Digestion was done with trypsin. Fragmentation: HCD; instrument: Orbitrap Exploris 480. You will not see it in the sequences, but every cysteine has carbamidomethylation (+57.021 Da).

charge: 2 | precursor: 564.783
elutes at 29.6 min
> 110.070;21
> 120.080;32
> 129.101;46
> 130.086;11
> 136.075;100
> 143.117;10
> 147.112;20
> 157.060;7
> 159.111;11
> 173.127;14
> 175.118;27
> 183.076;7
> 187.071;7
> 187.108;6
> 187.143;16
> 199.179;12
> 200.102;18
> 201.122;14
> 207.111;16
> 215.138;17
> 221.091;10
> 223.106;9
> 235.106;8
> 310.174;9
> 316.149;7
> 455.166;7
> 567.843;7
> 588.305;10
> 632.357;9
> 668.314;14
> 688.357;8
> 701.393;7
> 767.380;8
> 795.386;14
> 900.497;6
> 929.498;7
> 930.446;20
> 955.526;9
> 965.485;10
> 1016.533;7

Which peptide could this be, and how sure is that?
#1 YGLDAEGIYK [near certain]

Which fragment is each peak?
imm(Y) = 136.075, y1-H2O = 129.101, y1 = 147.112, y7 = 795.386, y1-NH3 = 130.086, b2 = 221.091, y9 = 965.485, y2 = 310.174

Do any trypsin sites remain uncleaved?
None present.

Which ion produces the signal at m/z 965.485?
The peak at m/z 965.485 is the ion y9, which here means the last 9 residues (GLDAEGIYK), charge 1+.

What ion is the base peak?
The peak at m/z 136.075 is the ion imm(Y), which here means the immonium ion of tyrosine.